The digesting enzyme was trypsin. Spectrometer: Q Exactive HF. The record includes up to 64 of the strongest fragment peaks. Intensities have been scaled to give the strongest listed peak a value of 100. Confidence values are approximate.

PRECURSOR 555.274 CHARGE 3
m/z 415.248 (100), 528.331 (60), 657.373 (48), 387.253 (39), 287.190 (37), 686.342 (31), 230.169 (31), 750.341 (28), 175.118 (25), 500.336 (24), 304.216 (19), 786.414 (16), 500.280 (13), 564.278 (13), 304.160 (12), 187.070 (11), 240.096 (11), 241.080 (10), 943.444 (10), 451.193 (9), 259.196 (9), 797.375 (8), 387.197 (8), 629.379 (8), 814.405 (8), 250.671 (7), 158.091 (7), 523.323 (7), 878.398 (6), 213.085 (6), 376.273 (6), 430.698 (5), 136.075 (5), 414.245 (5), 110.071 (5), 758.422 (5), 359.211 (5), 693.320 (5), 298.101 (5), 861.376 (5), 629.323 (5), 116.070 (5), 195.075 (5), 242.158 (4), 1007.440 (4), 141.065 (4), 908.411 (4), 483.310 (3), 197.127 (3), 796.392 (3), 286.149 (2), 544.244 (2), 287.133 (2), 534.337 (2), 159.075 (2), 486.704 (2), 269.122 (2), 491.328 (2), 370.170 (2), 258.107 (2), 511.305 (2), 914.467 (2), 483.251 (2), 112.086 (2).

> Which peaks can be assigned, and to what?
175.118: y1
304.160: y2
451.193: y3
564.278: y4
693.320: y5
750.341: y6
878.398: y7
1007.440: y8
287.190: b1
415.248: b2
528.331: b3
657.373: b4
786.414: b5
914.467: b6
158.091: y1-NH3
286.149: y2-H2O
287.133: y2-NH3
387.197: y3-CH4SO
500.280: y4-CH4SO
629.323: y5-CH4SO
686.342: y6-CH4SO
814.405: y7-CH4SO
861.376: y7-NH3
430.698: y7-H2O²⁺
943.444: y8-CH4SO
511.305: b3-NH3
259.196: a1
387.253: a2
500.336: a3
629.379: a4
758.422: a5
159.075: GE-CO internal
187.070: GE internal
240.096: EQ-H2O internal
258.107: EQ internal
112.086: Imm-R-NH3
230.169: tag ion

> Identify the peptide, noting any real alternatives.
[+229.1629]-GQIEEQGELM[+15.9949]ER (prob. 0.99)